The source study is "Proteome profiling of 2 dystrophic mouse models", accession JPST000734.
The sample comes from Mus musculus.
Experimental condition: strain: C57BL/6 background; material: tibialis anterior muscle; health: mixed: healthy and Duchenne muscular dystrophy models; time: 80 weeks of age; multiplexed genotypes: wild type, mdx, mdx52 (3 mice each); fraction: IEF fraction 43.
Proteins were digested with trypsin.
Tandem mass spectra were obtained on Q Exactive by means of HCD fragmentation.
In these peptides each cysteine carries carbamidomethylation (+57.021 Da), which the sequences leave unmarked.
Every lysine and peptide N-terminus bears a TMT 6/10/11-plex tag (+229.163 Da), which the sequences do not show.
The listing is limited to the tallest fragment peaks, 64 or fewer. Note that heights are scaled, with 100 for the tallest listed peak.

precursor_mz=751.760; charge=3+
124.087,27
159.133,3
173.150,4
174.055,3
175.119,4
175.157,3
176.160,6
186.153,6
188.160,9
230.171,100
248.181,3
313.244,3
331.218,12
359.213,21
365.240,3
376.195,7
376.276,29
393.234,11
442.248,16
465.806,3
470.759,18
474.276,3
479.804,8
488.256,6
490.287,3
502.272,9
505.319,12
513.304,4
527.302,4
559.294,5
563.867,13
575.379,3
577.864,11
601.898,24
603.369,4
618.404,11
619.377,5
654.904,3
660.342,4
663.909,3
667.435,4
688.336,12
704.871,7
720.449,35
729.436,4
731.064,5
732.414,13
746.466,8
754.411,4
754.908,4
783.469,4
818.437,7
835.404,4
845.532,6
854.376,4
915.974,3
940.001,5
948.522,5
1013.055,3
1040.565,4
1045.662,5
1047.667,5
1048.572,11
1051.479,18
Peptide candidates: {"EE[Methyl]GEFTDKVQIEK": "85%", "none of these": "15%"}
Explained intensity: 51%
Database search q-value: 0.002
Precursor neutral mass: 2252.258 Da
Order taken from the database: T6-D7
Fragment annotation: intact tag at 230.17, a1 at 331.22, b1 at 359.21, y1 at 376.28, a2 at 474.28, b2 at 502.27, y2 at 505.32, b3 at 559.29, y6(2+) at 601.90, y3 at 618.40, a4 at 660.34, b4 at 688.34, b8(2+) at 704.87, y4-NH3 at 729.44, y4 at 746.47, b9(2+) at 754.41, b9(2+)+i at 754.91, y9(2+) at 783.47, b10(2+) at 818.44, b5 at 835.40, y5 at 845.53, b7 at 1051.48